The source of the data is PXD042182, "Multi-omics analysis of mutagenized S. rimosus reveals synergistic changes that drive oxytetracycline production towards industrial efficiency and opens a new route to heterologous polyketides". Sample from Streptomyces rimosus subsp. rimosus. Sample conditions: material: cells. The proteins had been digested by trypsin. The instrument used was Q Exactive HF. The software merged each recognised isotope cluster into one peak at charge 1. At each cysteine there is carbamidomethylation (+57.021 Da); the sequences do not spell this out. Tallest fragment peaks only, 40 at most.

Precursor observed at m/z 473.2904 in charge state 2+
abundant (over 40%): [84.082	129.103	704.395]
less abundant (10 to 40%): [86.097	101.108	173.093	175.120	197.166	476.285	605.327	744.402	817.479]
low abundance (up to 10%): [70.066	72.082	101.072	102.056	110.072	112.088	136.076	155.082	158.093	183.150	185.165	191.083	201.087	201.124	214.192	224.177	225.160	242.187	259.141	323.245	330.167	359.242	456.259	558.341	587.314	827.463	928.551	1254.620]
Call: KIVETVTR (very strong)
PTMs: none
Elemental formula: C41H76N12O13
Precursor error: +0.8 ppm
Intensity explained: 64%
Bonds covered: 5 of 7
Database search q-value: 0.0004
Identified fragments:
175.120: y(1)
476.285: y(4)
605.327: y(5)
704.395: y(6)
817.479: y(7)
242.187: b(2)
158.093: y(1)-NH3
259.141: y(2)-NH3
587.314: y(5)-H2O
224.177: b(2)-H2O
225.160: b(2)-NH3
323.245: b(3)-H2O
101.108: a(1)
214.192: a(2)
201.124: int. TV
330.167: int. VET
72.082: imm(V)
84.082: imm(K-NH3)
86.097: imm(L/I)
102.056: imm(E)
112.088: imm(R-NH3)